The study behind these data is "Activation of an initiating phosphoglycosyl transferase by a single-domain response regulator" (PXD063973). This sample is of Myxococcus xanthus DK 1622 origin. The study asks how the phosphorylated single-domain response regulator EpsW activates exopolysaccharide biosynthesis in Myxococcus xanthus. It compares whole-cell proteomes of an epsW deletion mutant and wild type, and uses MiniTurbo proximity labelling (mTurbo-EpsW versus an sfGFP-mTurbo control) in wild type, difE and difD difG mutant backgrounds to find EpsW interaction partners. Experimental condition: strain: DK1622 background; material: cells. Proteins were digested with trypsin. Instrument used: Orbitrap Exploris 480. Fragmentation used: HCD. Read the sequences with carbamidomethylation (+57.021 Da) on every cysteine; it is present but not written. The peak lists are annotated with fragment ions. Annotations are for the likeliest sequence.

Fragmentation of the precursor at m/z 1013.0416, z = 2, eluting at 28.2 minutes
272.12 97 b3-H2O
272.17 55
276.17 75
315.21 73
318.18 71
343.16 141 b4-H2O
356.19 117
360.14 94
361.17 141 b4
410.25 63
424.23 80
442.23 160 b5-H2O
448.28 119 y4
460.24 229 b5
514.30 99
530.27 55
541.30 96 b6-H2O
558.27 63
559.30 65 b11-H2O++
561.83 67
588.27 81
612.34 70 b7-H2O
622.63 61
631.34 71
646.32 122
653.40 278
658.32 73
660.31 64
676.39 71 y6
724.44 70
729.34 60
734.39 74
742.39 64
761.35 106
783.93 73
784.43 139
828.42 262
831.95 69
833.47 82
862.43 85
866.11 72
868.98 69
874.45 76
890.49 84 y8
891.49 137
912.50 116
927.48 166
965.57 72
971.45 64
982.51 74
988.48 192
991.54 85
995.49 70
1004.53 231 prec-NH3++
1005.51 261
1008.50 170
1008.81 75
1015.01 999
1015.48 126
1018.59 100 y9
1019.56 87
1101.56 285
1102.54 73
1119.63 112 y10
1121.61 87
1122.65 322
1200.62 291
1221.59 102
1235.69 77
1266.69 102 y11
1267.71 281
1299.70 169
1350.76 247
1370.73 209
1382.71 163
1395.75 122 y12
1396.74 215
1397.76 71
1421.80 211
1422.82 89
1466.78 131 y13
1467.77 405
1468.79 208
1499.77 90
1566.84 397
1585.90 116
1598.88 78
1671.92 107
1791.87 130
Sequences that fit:
1. TTSAVVAEFTKVDVETVTK - 0.99
Formula: C89H149N21O32 | Theoretical neutral mass: 2024.0678 Da | Bonds covered: 10 of 18 | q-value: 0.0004 | Source protein: Large ribosomal subunit protein uL10 (rplJ, Q1D7U5) | Organism: Myxococcus xanthus | Order not fixed by the main ion series: T1-A4, V12-D13, V14-E15, T16-K19